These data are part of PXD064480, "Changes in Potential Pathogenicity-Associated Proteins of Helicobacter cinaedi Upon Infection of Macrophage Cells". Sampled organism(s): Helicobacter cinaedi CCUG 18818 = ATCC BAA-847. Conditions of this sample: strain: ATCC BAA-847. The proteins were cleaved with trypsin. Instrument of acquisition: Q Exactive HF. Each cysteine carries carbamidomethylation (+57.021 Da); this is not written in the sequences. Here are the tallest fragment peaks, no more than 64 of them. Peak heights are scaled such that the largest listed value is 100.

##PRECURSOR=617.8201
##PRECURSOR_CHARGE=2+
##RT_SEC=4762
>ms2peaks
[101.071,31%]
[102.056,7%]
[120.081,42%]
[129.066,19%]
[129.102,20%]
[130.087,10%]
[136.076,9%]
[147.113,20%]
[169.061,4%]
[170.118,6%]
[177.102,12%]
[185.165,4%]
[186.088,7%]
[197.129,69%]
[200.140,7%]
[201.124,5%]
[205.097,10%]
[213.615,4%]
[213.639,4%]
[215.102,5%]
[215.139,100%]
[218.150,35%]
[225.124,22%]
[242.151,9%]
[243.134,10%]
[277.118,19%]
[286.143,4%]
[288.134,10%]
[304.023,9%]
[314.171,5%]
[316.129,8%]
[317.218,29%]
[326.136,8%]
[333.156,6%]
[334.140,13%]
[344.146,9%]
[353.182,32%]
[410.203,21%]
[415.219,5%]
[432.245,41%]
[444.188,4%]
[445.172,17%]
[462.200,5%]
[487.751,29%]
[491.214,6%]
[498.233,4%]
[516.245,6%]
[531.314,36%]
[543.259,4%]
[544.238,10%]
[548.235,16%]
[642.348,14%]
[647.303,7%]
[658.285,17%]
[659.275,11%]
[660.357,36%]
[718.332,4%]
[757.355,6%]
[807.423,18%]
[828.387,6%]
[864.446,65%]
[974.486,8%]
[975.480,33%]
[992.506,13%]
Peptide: EIQGFEVDVAK
Assignment confidence: 99%
Modifications: none; Chemical formula: C55H87N13O19; Calculated mass: 1233.6241 Da; Protein match: Amino acid ABC transporter (HCBAA847_0936, A0AAI8QGW9); Protein positions: 59-69; Organism: Helicobacter cinaedi; Neutral mass: 1233.626 Da; Stretches of unproven order: E1-I2
Fragment matches:
- immonium Q, 101.071
- a(1), 102.056
- immonium F, 120.081
- y(1)-H2O, 129.102
- y(1)-NH3, 130.087
- y(1), 147.113
- internal GF-CO, 177.102
- internal QG, 186.088
- y(2)-H2O, 200.140
- y(2)-NH3, 201.124
- internal GF, 205.097
- internal VD, 215.102
- a(2), 215.139
- y(2), 218.150
- b(2)-H2O, 225.124
- internal IQ, 242.151
- b(2), 243.134
- internal FE, 277.118
- internal VDV, 314.171
- internal GFE-H2O, 316.129
- y(3), 317.218
- internal EVD-H2O, 326.136
- internal QGF, 333.156
- internal GFE, 334.140
- internal EVD, 344.146
- b(3)-H2O, 353.182
- b(4)-H2O, 410.203
- y(4)-NH3, 415.219
- y(4), 432.245
- internal QGFE, 462.200
- y(9)-H2O++, 487.751
- internal FEVD, 491.214
- y(5), 531.314
- y(6)-H2O, 642.348
- y(6), 660.357
- y(7), 807.423
- y(8), 864.446
- y(9)-H2O, 974.486
- y(9)-NH3, 975.480
- y(9), 992.506